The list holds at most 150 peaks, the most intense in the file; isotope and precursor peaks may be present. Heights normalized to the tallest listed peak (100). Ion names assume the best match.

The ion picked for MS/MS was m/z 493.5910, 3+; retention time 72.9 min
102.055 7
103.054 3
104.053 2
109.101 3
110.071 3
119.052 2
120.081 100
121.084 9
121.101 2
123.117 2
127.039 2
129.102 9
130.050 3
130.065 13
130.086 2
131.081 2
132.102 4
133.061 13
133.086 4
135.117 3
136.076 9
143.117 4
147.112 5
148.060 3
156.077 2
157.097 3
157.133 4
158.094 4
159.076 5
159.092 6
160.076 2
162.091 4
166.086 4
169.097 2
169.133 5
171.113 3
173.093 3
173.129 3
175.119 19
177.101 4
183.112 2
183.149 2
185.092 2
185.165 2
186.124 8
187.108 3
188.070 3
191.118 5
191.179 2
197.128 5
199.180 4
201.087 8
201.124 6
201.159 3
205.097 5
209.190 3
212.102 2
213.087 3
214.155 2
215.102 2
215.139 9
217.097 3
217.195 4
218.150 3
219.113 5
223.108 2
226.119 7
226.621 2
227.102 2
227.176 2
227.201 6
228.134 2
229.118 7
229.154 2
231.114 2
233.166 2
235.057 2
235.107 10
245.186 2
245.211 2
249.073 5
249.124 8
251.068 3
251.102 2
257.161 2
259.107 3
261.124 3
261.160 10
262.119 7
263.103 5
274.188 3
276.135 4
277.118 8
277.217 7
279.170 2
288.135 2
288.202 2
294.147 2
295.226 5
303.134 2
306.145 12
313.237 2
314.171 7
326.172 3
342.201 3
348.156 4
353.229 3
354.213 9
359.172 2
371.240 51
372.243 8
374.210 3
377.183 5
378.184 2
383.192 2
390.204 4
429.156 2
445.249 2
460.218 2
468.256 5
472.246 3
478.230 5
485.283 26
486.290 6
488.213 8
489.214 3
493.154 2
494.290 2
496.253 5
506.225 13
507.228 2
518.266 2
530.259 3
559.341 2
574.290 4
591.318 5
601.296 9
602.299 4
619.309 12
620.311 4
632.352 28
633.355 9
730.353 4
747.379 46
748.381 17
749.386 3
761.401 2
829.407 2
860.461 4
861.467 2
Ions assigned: {"102.06": "immonium E", "120.08": "immonium F", "121.08": "immonium F isotope", "131.08": "a2", "158.09": "y1-NH3", "159.08": "b2", "169.13": "internal-PV-CO", "173.09": "internal-AE-CO", "175.12": "y1", "177.10": "internal-GF-CO", "186.12": "y3++", "191.12": "internal-FA-CO", "197.13": "internal-PV", "199.18": "internal-LI-CO", "201.09": "internal-AE", "201.12": "internal-ID-CO", "205.10": "internal-GF", "212.10": "internal-NP", "219.11": "internal-FA", "227.18": "internal-LI", "229.12": "internal-ID", "235.11": "internal-DF-CO", "257.16": "y2-NH3", "262.12": "internal-FN", "263.10": "internal-DF", "274.19": "y2", "276.14": "internal-GFA", "288.14": "b3-H2O", "306.15": "b3", "314.17": "internal-AEL", "342.20": "internal-LID", "348.16": "internal-FAE", "353.23": "y3-H2O", "354.21": "y3-NH3", "359.17": "b4-H2O", "371.24": "y3", "372.24": "y3 isotope", "377.18": "b4", "378.18": "b4 isotope", "468.26": "y4-NH3", "478.23": "a5", "485.28": "y4", "486.29": "y4 isotope", "488.21": "b5-H2O", "489.21": "b5-H2O isotope", "506.23": "b5", "507.23": "b5 isotope", "591.32": "a6", "601.30": "b6-H2O", "602.30": "b6-H2O isotope", "619.31": "b6", "620.31": "b6 isotope", "632.35": "y5", "633.36": "y5 isotope", "730.35": "y6-NH3", "747.38": "y6", "748.38": "y6 isotope", "749.39": "y6 2nd isotope", "829.41": "b8-H2O", "860.46": "y7", "861.47": "y7 isotope"}
First choice: TGFAELIDFNPVR (prob. 99%)
Mods: none
Monoisotopic mass: 1477.7565 Da
Precursor error: -3.6 ppm
Bond coverage: 11 of 12
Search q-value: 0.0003
Neutral mass: 1477.751 Da
Residues the ladder does not order: T1-G2

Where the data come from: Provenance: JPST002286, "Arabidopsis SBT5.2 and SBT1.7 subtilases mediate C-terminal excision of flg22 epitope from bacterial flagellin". Apoplastic fluid or o-chlorophenol-extracted culture medium proteins (or gel pieces) reduced with TCEP, alkylated, Lys-C/trypsin digested, C18 desalted; flagellin digests extracted without trypsin. Nano-LC C18, Q Exactive DDA, HCD top10. Recorded for this sample: organism: Arabidopsis thaliana; strain: Columbia; material: leaf apoplastic fluid; genotype: wild type; extract: Lys-C/trypsin digest. The proteins underwent trypsin digestion. Data were collected with HCD fragmentation on Q Exactive.